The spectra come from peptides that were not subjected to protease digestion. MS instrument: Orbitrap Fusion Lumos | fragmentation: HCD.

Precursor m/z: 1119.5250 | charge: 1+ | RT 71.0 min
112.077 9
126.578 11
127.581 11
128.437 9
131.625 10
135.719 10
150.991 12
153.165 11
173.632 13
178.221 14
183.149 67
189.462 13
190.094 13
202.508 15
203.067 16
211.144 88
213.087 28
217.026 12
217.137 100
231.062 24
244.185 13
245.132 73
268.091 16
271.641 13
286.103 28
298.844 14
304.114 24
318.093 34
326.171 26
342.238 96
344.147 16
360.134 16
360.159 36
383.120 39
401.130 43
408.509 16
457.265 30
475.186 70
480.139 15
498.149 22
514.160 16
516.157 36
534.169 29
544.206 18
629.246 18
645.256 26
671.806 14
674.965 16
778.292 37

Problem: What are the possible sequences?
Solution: MIDDSTDPIL (almost certain)

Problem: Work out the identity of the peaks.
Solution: 342.238 -> y3+, 457.265 -> y4+, 245.132 -> b2+, 360.159 -> b3+, 475.186 -> b4+, 778.292 -> b7+, 544.206 -> b5-H2O+, 645.256 -> b6-H2O+, 217.137 -> a2+, 286.103 -> internal-DST-H2O, 304.114 -> internal-DST, 318.093 -> internal-DDS, 326.171 -> internal-DPI, 344.147 -> internal-IDD

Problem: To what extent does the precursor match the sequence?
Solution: The error is +1.1 ppm, given a calculated m/z of 1119.5238.